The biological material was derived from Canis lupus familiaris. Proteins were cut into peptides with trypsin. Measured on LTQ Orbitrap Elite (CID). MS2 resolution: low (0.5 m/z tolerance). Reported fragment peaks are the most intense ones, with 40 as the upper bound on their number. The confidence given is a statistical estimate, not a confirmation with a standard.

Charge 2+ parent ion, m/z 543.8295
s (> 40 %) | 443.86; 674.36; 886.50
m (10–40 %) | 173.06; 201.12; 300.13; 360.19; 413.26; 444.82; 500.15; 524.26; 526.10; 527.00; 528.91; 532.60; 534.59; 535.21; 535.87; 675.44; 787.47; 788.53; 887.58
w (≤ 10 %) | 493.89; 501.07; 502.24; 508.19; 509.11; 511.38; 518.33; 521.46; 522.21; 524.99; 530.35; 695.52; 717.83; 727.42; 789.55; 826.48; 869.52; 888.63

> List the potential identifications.
TVVIKGEVNK
Confidence: firm
Other candidates: none close

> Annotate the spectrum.
173.06 = a2; 201.12 = b2; 300.13 = b3; 360.19 = y3; 413.26 = b4; 443.86 = y8^2; 524.26 = b5-17; 674.36 = y6; 675.44 = y6 13C; 727.42 = b7; 787.47 = y7; 788.53 = y7 13C; 826.48 = b8; 869.52 = y8-17; 886.50 = y8; 887.58 = y8 13C

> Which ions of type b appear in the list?
b2, b3, b4, b7 and b8.